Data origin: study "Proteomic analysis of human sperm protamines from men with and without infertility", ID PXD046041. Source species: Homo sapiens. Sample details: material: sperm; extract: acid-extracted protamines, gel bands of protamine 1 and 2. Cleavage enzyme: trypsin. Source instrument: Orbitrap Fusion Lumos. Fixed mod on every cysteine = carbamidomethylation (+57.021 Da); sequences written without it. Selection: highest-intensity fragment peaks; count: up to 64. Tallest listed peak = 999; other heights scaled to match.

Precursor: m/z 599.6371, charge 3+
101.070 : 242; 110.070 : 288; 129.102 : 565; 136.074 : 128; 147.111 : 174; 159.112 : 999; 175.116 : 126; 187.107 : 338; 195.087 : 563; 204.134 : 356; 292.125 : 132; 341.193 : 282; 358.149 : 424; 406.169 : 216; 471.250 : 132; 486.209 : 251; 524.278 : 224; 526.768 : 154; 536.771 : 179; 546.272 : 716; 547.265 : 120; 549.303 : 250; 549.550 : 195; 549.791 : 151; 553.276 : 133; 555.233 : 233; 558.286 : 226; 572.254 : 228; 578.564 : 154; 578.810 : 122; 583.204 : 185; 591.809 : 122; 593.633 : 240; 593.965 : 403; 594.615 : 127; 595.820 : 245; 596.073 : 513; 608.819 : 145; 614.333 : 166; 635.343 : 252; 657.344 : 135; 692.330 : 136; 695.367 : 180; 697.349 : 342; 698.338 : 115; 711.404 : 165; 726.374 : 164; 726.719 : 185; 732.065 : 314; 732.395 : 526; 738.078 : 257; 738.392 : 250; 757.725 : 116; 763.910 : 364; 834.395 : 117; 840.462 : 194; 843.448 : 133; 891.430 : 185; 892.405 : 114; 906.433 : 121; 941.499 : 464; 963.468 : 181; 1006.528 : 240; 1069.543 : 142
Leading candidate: RKEYDTLGHSAFTSGK, probability 90%
PTMs: none
Molecular formula: C78H121N23O26
Precursor error: +2.3 ppm
Protein: DnaJ homolog subfamily B member 9 (DNAJB9, Q9UBS3)
Residues: 83-98
Precursor neutral mass: 1795.889 Da
Order taken from the database: R1-D5, T6-L7, S10-S14
Interpreted peaks:
101.070 : 242 <none>; 110.070 : 288 <imm H>; 129.102 : 565 <y1-H2O>; 136.074 : 128 <imm Y>; 147.111 : 174 <y1>; 159.112 : 999 <none>; 175.116 : 126 <none>; 187.107 : 338 <y2-NH3>; 195.087 : 563 <none>; 204.134 : 356 <y2>; 292.125 : 132 <none>; 341.193 : 282 <none>; 358.149 : 424 <none>; 406.169 : 216 <none>; 471.250 : 132 <none>; 486.209 : 251 <none>; 524.278 : 224 <none>; 526.768 : 154 <none>; 536.771 : 179 <none>; 546.272 : 716 <none>; 547.265 : 120 <none>; 549.303 : 250 <none>; 549.550 : 195 <none>; 549.791 : 151 <none>; 553.276 : 133 <y11++>; 555.233 : 233 <none>; 558.286 : 226 <none>; 572.254 : 228 <none>; 578.564 : 154 <none>; 578.810 : 122 <none>; 583.204 : 185 <none>; 591.809 : 122 <none>; 593.633 : 240 <parent-H2O+++>; 593.965 : 403 <parent-NH3+++>; 594.615 : 127 <none>; 595.820 : 245 <none>; 596.073 : 513 <none>; 608.819 : 145 <none>; 614.333 : 166 <none>; 635.343 : 252 <none>; 657.344 : 135 <none>; 692.330 : 136 <b5>; 695.367 : 180 <none>; 697.349 : 342 <y7>; 698.338 : 115 <none>; 711.404 : 165 <none>; 726.374 : 164 <none>; 726.719 : 185 <none>; 732.065 : 314 <none>; 732.395 : 526 <none>; 738.078 : 257 <none>; 738.392 : 250 <none>; 757.725 : 116 <none>; 763.910 : 364 <none>; 834.395 : 117 <y8>; 840.462 : 194 <none>; 843.448 : 133 <none>; 891.430 : 185 <y9>; 892.405 : 114 <none>; 906.433 : 121 <none>; 941.499 : 464 <none>; 963.468 : 181 <b8>; 1006.528 : 240 <none>; 1069.543 : 142 <none>